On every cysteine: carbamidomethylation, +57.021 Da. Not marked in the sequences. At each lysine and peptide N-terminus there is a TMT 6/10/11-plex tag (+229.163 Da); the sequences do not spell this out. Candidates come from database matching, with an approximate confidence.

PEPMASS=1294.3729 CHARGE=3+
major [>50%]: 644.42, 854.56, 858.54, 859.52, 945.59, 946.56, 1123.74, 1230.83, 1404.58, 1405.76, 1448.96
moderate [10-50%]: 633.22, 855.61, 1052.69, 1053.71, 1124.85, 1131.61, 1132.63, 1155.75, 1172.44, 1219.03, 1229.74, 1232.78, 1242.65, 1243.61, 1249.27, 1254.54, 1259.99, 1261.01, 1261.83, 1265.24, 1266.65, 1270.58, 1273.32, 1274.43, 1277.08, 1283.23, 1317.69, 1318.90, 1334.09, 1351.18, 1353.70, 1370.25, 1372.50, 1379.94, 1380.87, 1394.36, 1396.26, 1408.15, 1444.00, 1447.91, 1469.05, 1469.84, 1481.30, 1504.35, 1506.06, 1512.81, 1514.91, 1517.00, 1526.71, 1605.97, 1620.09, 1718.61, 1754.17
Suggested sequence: ITTVPLPTAPNIPIIDYEVSISGEWSPWQAK, probability 90%
Monoisotopic mass: 3880.1068 Da; Precursor error: -2.6 ppm; Intensity explained: 51%; Bonds covered: 10 of 30; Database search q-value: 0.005; Species: Homo sapiens; Neutral mass: 3880.097 Da
Interpreted peaks:
644.42	b4
854.56	b6
855.61	b6 isotope
858.54	y5
859.52	y5 isotope
945.59	y6
946.56	y6 isotope
1052.69	b8
1053.71	b8 isotope
1123.74	b9
1124.85	b9 isotope
1131.61	y7
1132.63	y7 isotope
1242.65	y8-H2O
1265.24	y20-H2O^2
1317.69	y9
1379.94	y22^2
1404.58	y10
1405.76	y10 isotope
1447.91	b12
1469.05	b25^2
1512.81	b26^2
1517.00	a13

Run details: This sample is of Homo sapiens origin. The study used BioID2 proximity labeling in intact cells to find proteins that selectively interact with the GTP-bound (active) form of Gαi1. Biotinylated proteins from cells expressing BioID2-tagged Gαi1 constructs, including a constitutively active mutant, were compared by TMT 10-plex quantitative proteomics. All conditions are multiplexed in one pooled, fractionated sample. Proteins were cut into peptides with trypsin. Tandem mass spectra were obtained on Orbitrap Fusion by means of CID fragmentation. Fragments were measured at unit resolution, so match them within 0.5 m/z.